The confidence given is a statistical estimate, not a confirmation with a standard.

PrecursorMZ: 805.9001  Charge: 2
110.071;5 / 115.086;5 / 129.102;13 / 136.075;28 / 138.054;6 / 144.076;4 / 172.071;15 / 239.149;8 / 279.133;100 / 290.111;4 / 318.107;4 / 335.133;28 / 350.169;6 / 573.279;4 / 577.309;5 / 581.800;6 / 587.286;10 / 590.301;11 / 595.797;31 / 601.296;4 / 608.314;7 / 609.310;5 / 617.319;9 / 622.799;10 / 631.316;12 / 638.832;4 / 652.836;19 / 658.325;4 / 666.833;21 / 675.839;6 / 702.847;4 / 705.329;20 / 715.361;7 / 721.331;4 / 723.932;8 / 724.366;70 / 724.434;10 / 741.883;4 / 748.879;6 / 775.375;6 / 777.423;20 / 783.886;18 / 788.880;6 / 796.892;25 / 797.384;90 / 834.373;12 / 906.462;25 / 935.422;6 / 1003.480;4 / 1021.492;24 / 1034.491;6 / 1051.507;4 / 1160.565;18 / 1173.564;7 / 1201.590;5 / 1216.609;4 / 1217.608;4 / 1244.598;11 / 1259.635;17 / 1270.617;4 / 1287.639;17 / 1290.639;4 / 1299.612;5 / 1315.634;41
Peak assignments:
279.133  y2
350.169  y3
577.309  y5
777.423  y7
906.462  y8
1021.492  y9
638.832  y11^2
748.879  y13^2
172.071  b2
335.133  b3
590.301  b5
705.329  b6
834.373  b7
935.422  b8
1034.491  b9
595.797  b10^2
631.316  b11^2
666.833  b12^2
715.361  b13^2
1003.480  y9-18
1160.565  y10-17
1259.635  y11-17
318.107  b3-17
573.279  b5-17
1173.564  b10-17
587.286  b10-17^2
1244.598  b11-17
622.799  b11-17^2
1315.634  b12-17
658.325  b12-17^2
144.076  a2
796.892  parent-18^2
797.384  parent-17^2
136.075  Y immonium
Sequence: NGYVRDETVRAAPY
Posterior probability: 99%
Modified residues: none
Elemental formula: C70H107N21O23
Error: +0.5 ppm
Intensity explained: 70%
Bond coverage: 12 of 13
Source protein: Phosphatidylcholine-sterol acyltransferase (LCAT, P04180)
Position in protein: 155-168
Precursor neutral mass: 1609.786 Da

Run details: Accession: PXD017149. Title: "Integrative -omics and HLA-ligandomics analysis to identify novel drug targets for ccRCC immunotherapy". Source species: Homo sapiens. Experimental condition: material: tumor tissue; clinical group: clear cell renal cell carcinoma; extract: HLA class II peptides (Tü39 and L243 immunoprecipitation). Protease: none. Fragmentation was carried out by HCD, with LTQ Orbitrap as the instrument.